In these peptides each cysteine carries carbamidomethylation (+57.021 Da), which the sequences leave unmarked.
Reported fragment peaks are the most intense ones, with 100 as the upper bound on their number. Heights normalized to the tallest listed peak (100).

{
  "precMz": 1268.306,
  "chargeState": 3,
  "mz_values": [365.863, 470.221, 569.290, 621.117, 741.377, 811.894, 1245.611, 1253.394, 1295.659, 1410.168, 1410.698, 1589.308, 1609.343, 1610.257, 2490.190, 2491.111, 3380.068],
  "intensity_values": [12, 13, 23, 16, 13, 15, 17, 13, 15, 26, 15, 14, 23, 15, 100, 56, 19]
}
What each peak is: 470.221 (b5-H2O), 569.290 (b6-H2O), 741.377 (b8-H2O), 1245.611 (y21++), 2490.190 (y21)
Potential peptides:
#1 STGELVATLITQVPSDVYCSNALYRFPTLAMQEK (0.60)

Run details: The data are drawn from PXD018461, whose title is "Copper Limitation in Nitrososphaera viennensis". Derived from Nitrososphaera viennensis EN76. Experimental condition: strain: EN76; material: cells; treatment: copper limitation (TETA chelator); time: 13 days; extract: TRIzol protein extract. The digestion used trypsin. Source instrument: Q Exactive Plus. Processing: isotope clusters collapsed and converted to charge 1; other peaks left as measured.